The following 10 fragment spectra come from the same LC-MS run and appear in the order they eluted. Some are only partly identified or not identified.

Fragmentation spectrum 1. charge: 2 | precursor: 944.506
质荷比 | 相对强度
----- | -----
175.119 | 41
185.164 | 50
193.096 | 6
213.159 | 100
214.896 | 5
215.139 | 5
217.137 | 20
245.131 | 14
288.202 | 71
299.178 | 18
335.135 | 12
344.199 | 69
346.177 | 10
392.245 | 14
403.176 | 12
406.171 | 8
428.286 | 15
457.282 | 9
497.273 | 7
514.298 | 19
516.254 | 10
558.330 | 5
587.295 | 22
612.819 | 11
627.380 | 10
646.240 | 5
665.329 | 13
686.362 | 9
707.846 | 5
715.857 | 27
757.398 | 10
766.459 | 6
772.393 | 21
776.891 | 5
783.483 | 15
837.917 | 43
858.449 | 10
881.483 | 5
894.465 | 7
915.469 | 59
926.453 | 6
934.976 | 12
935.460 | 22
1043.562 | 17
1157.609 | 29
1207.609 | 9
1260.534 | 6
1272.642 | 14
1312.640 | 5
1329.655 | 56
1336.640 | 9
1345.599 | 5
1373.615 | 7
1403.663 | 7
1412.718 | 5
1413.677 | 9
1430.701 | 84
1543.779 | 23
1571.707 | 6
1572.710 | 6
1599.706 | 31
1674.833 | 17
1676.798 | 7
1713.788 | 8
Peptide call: VIMITGDNKGTAVAIC(nem)R with an M+1 precursor (prob. 90%)
PTMs: N-ethylmaleimide on C16
Identified fragments:
b2: 213.159
y13: 1430.701
b3: 344.199
y8: 915.469
y12: 1329.655
a2: 185.164
y15²⁺: 837.917
y1: 175.119
y10: 1157.609
y13²⁺: 715.857
y14: 1543.779
y4: 587.295
y14²⁺: 772.393
int IM-CO: 217.137
y15: 1674.833
y9: 1043.562
int IM: 245.131
y11: 1272.642
y12²⁺: 665.329
y2: 403.176
p-H2O²⁺: 934.976
y7: 858.449
int MIT: 346.177
y6: 757.398
y3: 516.254
y5: 686.362
b4: 457.282
y13-NH3: 1413.677
y16²⁺: 894.465
y12-NH3: 1312.640
int IT: 215.139
b5: 558.330

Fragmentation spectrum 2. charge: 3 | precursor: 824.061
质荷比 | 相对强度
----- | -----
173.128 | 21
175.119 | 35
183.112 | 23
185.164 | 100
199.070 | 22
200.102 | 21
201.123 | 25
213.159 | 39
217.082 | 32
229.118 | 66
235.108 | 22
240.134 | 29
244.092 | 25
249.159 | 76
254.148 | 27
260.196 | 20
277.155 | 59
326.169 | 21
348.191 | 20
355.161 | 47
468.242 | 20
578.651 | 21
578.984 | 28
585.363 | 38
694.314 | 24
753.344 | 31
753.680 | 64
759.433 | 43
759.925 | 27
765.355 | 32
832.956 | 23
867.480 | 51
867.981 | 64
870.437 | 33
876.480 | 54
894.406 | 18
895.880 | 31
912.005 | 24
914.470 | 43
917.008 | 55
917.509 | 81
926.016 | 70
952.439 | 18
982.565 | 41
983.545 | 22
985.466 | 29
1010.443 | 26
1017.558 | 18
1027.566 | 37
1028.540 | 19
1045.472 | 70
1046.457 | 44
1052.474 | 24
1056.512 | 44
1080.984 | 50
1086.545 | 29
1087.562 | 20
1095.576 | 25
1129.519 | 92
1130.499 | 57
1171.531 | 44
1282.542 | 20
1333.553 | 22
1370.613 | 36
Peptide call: unknown

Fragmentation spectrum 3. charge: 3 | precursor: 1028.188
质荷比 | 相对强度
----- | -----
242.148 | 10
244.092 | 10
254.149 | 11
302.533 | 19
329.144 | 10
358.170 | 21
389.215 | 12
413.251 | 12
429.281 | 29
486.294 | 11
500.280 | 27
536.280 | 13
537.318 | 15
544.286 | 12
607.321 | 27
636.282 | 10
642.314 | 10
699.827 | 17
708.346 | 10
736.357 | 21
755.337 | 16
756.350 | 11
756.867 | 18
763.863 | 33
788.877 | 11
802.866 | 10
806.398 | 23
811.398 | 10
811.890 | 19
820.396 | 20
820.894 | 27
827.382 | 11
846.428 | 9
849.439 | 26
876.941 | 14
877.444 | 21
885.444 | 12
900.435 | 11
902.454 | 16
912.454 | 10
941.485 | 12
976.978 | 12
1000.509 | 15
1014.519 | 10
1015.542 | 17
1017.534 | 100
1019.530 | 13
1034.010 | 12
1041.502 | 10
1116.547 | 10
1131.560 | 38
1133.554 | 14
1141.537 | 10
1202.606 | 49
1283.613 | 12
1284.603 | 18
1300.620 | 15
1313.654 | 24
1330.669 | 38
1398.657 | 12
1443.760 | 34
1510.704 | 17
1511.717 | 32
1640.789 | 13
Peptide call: KDNPNAN(deam)KGTLEDQIIQANPALEAFGNAK (prob. 55%); alternatively KDNPN(deam)ANKGTLEDQIIQANPALEAFGNAK (prob. 35%)
The doubt is over which residue is modified.
Identified fragments (best match):
y10: 1017.534
y12: 1202.606
y11: 1131.560
y13: 1330.669
y14: 1443.760
b14²⁺: 763.863
b15²⁺ iso1: 820.894
y6: 607.321
y8: 849.439
y13-NH3: 1313.654
b3: 358.170
y7: 736.357
b16²⁺ iso1: 877.444
b15²⁺: 820.396
b15-NH3²⁺: 811.890
b13²⁺: 699.827
b7: 755.337
y10-NH3: 1000.509
b16²⁺: 876.941
y5: 536.280
y4: 389.215
b12: 1283.613
b13: 1398.657
b15-H2O²⁺: 811.398
int QI: 242.148
b12²⁺: 642.314
b10: 1041.502
int DQ: 244.092

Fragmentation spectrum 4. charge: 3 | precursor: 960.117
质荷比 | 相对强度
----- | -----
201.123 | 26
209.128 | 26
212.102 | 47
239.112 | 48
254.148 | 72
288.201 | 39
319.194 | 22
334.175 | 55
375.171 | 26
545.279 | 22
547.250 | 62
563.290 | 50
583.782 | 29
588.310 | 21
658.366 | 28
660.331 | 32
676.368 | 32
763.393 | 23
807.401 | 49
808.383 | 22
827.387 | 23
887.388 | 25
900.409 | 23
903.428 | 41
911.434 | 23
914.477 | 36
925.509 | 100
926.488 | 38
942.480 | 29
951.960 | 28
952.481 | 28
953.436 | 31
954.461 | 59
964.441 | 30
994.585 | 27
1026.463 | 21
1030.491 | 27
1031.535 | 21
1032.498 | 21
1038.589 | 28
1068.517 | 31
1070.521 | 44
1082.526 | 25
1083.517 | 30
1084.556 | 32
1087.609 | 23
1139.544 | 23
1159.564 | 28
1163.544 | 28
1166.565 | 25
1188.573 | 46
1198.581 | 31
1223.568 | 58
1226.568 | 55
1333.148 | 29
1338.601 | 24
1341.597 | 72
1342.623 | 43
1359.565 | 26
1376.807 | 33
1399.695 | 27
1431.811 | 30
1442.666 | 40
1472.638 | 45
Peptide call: HTGPGILSM(ox)ANAGPNTN(deam)GSQFFIC(nem)TAK with an M+2 precursor (prob. 90%)
PTMs: oxidation on M9, deamidation on N17 and N-ethylmaleimide on C24
Identified fragments:
y11: 1341.597
y4: 547.250
y7: 954.461
b13: 1223.568
y10: 1226.568
b6: 563.290
y6: 807.401
b2: 239.112
int GPG: 212.102
y12: 1442.666
y5: 660.331
b7: 676.368
p-H2O³⁺: 953.436
b12²⁺: 583.782
b7-H2O: 658.366
y2-NH3: 201.123
b4-H2O: 375.171
y8: 1082.526
b12: 1166.565
b8: 763.393
y14²⁺: 827.387
b6-H2O: 545.279
y3: 319.194
b21-H2O²⁺: 1026.463

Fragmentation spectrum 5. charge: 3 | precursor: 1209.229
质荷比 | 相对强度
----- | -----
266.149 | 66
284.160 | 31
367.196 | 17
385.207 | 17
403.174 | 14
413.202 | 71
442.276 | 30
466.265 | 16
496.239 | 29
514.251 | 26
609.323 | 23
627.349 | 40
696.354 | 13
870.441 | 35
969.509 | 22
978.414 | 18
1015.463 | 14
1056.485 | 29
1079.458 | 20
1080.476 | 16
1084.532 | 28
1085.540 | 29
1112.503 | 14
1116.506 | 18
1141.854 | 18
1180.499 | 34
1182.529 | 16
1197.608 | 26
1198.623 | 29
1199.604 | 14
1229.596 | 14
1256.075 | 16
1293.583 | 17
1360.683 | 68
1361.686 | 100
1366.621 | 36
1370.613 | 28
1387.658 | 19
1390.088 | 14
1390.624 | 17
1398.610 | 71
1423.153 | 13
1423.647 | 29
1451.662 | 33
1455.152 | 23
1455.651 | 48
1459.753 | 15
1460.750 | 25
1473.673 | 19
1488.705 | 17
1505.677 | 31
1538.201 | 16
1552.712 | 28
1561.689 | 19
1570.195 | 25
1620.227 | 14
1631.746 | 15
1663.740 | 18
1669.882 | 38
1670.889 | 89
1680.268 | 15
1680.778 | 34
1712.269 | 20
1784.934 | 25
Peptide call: SLPSVETLGC(nem)TSVIC(nem)SDKTGTLTTNQM(ox)SVC(nem)R with an M+3 precursor (prob. 99%)
PTMs: N-ethylmaleimide on C10, N-ethylmaleimide on C15, oxidation on M27 and N-ethylmaleimide on C30
Identified fragments:
int PSVE: 413.202
y23²⁺: 1398.610
int PSV-H2O: 266.149
y24²⁺ iso1: 1455.651
y23-CH4SO²⁺: 1366.621
y9: 1180.499
y14: 1680.778
y12: 1451.662
int PSV: 284.160
y25²⁺: 1505.677
y24-CH4SO²⁺ iso1: 1423.647
y13: 1552.712
int PSVET: 514.251
y26²⁺: 1570.195
y24²⁺: 1455.152
y8: 1079.458
y25-CH4SO²⁺: 1473.673
y26-NH3²⁺: 1561.689
y12-CH4SO: 1387.658
y7: 978.414
y9-CH4SO: 1116.506
y13-CH4SO: 1488.705
b4: 385.207
b4-H2O: 367.196
y10: 1293.583
b5-H2O: 466.265
y21²⁺: 1256.075
y26-CH4SO²⁺: 1538.201
y10-CH4SO: 1229.596
y8-CH4SO: 1015.463
y2: 403.174
y18²⁺: 1112.503
y23-NH3²⁺: 1390.088
y24-CH4SO²⁺: 1423.153
b7-H2O: 696.354

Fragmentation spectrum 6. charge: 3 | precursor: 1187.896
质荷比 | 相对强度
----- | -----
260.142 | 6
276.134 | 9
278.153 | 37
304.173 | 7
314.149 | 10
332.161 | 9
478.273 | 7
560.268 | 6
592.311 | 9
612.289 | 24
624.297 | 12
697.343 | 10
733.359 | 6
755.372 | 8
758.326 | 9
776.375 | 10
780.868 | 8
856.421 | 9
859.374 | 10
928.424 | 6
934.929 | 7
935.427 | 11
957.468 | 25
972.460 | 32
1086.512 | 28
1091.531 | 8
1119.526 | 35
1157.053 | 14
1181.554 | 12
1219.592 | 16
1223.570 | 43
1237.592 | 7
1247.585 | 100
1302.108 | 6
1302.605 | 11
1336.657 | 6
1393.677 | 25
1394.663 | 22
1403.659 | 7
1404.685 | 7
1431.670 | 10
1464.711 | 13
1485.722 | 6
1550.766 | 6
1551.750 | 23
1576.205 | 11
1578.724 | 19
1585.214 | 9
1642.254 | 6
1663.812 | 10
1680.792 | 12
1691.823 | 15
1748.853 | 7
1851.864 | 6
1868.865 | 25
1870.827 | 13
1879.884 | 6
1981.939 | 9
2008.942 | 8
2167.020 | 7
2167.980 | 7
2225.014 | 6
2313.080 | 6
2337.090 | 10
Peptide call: FRC(nem)PETLFQPSFIGMESAGIHETTYNSIMK with an M+2 precursor (prob. 99%)
PTMs: N-ethylmaleimide on C3
Identified fragments:
b9: 1247.585
y10: 1223.570
y2: 278.153
b8: 1119.526
b7: 972.460
y9: 1086.512
y12: 1393.677
y17: 1868.865
y8: 957.468
y10²⁺: 612.289
y14: 1551.750
b12: 1578.724
a9: 1219.592
b13: 1691.823
y21²⁺: 1157.053
y13: 1464.711
p-NH3³⁺: 1181.554
b9²⁺: 624.297
y15: 1680.792
y17²⁺ iso1: 935.427
b22²⁺ iso1: 1302.605
b27-H2O²⁺: 1576.205
b20: 2337.090
y14²⁺: 776.375
y12²⁺: 697.343
int PSF-H2O: 314.149
b6: 859.374
b11: 1431.670
b5: 758.326
y7: 856.421
y5: 592.311
int PSF: 332.161
int FQ: 276.134
b27²⁺: 1585.214
y18: 1981.939
b16: 2008.942
y6: 755.372
a8: 1091.531
b12-H2O²⁺: 780.868
b14: 1748.853
y4: 478.273
y17²⁺: 934.929
b2: 304.173
b21²⁺: 1237.592
b15: 1879.884
y21: 2313.080
y2-H2O: 260.142
y11: 1336.657
b22²⁺: 1302.108
b8²⁺: 560.268

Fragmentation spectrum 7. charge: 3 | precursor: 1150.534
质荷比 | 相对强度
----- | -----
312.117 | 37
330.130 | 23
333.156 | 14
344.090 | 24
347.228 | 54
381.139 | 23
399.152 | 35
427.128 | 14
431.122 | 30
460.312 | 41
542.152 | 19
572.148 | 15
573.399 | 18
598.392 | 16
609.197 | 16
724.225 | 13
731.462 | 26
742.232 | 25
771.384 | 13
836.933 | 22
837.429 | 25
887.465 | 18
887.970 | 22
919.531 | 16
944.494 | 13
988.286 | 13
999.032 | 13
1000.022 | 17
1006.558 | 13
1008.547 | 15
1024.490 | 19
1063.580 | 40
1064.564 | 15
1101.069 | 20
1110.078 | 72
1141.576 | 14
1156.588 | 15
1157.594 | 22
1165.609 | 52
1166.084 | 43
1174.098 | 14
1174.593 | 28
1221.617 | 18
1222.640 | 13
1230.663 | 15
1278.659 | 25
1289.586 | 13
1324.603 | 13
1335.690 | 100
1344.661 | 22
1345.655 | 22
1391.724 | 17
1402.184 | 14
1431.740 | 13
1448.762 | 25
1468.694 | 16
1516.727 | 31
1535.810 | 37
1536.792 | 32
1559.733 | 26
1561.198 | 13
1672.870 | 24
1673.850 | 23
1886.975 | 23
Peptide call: EAESC(nem)DC(nem)LQGFQLTHSLGGGTGSGMGTLLISK with an M+2 precursor (prob. 99%)
PTMs: N-ethylmaleimide on C5 and N-ethylmaleimide on C7
Identified fragments:
y15: 1335.690
y23²⁺: 1110.078
y3: 347.228
y24-NH3²⁺: 1165.609
y4: 460.312
y11: 1063.580
b3-H2O: 312.117
y17: 1535.810
b4-H2O: 399.152
int SC(nem)D: 431.122
y24²⁺ iso1: 1174.593
y7: 731.462
y29²⁺: 1559.733
b6-H2O: 742.232
y16: 1448.762
y18²⁺ iso1: 837.429
y14: 1278.659
int C(nem)D: 344.090
y18: 1672.870
b3: 330.130
y20: 1886.975
y26²⁺: 1344.661
y18²⁺: 836.933
y19²⁺ iso1: 887.970
y23-H2O²⁺: 1101.069
y5: 573.399
y19²⁺: 887.465
y9: 919.531
int C(nem)DC(nem): 572.148
y25²⁺: 1230.663
y27²⁺: 1402.184
y24²⁺: 1174.098
int QGF: 333.156
y10: 1006.558
y16-NH3: 1431.740
b7: 988.286
y21-H2O²⁺: 999.032

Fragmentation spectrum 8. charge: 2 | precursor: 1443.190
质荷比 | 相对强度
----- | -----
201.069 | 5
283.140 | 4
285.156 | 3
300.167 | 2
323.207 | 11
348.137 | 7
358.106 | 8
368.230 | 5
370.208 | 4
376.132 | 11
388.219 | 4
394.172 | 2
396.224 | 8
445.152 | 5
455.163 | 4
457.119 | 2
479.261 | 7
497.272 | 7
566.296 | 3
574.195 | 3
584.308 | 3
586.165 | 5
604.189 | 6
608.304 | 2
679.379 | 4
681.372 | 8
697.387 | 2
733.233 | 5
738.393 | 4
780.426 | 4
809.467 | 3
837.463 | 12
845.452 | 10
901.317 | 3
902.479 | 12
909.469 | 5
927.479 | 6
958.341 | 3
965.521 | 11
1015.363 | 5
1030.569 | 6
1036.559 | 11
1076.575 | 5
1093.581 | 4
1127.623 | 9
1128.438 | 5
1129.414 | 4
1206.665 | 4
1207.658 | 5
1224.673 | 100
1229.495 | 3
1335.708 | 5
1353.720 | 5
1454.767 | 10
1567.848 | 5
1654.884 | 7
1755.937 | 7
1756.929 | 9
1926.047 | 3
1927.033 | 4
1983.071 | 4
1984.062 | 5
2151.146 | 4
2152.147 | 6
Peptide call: FC(nem)C(nem)EPAGGLTSLTEPPKGPGFGVQAGL with an M+2 precursor (prob. 99%)
PTMs: N-ethylmaleimide on C2 and N-ethylmaleimide on C3
Organism: Rattus norvegicus
Identified fragments:
y13: 1224.673
y10: 902.479
int PPK: 323.207
b2: 376.132
y9: 845.452
y15: 1454.767
y12: 1127.623
y18 iso1: 1756.929
int PAGGL: 396.224
int C(nem)E: 358.106
y18: 1755.937
a2: 348.137
y17: 1654.884
int PAGGLT: 497.272
b3: 604.189
y11: 1030.569
y23 iso1: 2152.147
y14-H2O: 1335.708
y21 iso1: 1984.062
int C(nem)C(nem)E: 586.165
b4: 733.233
y13-NH3: 1207.658
y16: 1567.848
y14: 1353.720
b9: 1128.438
b8: 1015.363
y4-H2O: 370.208
int PAGG: 283.140
y23: 2151.146
y21: 1983.071
y4: 388.219
int C(nem)EP: 455.163
b6: 901.317
b10: 1229.495
b7: 958.341
y20: 1926.047
int GVQ: 285.156
int C(nem)C(nem): 457.119

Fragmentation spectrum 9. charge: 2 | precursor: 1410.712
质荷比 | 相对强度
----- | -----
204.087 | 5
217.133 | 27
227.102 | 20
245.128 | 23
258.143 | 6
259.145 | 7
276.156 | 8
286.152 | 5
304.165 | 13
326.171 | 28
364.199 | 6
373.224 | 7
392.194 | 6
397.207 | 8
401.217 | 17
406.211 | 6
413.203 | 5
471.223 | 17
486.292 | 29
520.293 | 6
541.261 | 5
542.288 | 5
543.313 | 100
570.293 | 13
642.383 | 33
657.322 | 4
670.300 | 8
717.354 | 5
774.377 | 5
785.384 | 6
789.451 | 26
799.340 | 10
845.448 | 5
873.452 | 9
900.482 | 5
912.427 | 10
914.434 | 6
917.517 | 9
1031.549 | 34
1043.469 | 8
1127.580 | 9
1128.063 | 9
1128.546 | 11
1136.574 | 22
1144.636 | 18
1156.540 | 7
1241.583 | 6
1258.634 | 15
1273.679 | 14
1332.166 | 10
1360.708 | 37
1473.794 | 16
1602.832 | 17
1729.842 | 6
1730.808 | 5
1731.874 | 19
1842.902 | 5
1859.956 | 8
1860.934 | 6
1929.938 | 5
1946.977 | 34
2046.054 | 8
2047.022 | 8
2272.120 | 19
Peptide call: GVFPFPEVSQEELSEINQFVGPLEK with an M+1 precursor (prob. 99%)
PTMs: none
Organism: Rattus norvegicus
Identified fragments:
y5: 543.313
y12: 1360.708
y9: 1031.549
y17: 1946.977
y6: 642.383
y4: 486.292
int PEV: 326.171
int FP-CO: 217.133
y7: 789.451
int FP: 245.128
y20²⁺: 1136.574
int PE: 227.102
y20: 2272.120
y15: 1731.874
y10: 1144.636
int PFPE: 471.223
y14: 1602.832
b4: 401.217
y13: 1473.794
y22²⁺: 1258.634
y11: 1273.679
int PFPEV: 570.293
b3: 304.165
y23²⁺: 1332.166
y20-NH3²⁺: 1128.063
b8: 873.452
y8: 917.517
y20-H2O²⁺: 1127.580
int GPLE: 397.207
y18: 2046.054
int PEVSQE: 670.300
y2: 276.156
y16: 1859.956
a4: 373.224
int FPF: 392.194
y2-H2O: 258.143
int PEVS: 413.203
b3-H2O: 286.152
y17-NH3: 1929.938
y16-NH3: 1842.902
b7: 774.377
y8-NH3: 900.482
int PEVSQ: 541.261
int PFPEVS: 657.322

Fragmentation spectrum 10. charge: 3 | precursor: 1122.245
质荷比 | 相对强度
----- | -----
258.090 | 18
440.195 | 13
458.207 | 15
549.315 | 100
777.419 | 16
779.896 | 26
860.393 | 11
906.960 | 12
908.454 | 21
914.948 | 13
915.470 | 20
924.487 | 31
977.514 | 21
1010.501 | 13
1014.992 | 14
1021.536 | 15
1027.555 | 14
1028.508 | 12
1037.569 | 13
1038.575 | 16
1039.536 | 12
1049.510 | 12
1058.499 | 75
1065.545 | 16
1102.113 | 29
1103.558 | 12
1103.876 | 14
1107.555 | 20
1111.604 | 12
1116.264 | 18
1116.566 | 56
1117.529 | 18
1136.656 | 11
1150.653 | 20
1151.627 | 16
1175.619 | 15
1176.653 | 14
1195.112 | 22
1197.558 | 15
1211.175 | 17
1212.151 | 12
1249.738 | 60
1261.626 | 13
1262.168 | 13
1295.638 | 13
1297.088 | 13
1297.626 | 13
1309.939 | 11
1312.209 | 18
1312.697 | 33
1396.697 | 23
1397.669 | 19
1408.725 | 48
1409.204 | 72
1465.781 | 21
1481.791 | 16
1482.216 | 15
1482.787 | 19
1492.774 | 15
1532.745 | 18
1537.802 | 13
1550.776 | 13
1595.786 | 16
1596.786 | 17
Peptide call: VALTGLTVAEYFRDQEGQDVLLFIDNIFR and a sodium ion in place of a proton (+21.982 Da), position not fixed by the fragments (prob. 40%)
Identified fragments:
y4: 549.315
b19²⁺: 1058.499
y10: 1249.738
p-NH3³⁺: 1116.566
b25²⁺: 1408.725
y7: 924.487
b14²⁺: 779.896
y23-H2O²⁺: 1396.697
b10: 977.514
b16²⁺: 908.454
y9: 1150.653
y26-NH3²⁺: 1532.745
y6: 777.419
y8 iso1: 1038.575
b28²⁺: 1595.786
y27³⁺: 1065.545
y25-NH3²⁺: 1482.216
y8: 1037.569
y20-NH3²⁺: 1261.626
y17²⁺: 1039.536
b19-H2O²⁺: 1049.510

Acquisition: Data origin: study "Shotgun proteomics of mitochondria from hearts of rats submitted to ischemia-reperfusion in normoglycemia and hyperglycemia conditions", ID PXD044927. Species: Rattus norvegicus. Study of how hyperglycemia affects heart sensitivity to ischemia-reperfusion. Isolated rat hearts were perfused ex vivo with normoglycemic or hyperglycemic Krebs-Henseleit buffer and submitted to ischemia-reperfusion, and cardiac mitochondria were analysed by label-free shotgun proteomics. Mitochondria isolated from perfused hearts; proteins briefly run into SDS-PAGE, single band excised, trypsin digested; label-free LC-MS/MS on Q Exactive HF. Sample details: material: cardiac mitochondria; treatment: ex vivo ischemia-reperfusion; medium: hyperglycemic Krebs-Henseleit buffer. Protein cleavage by trypsin. The instrument used was Q Exactive HF.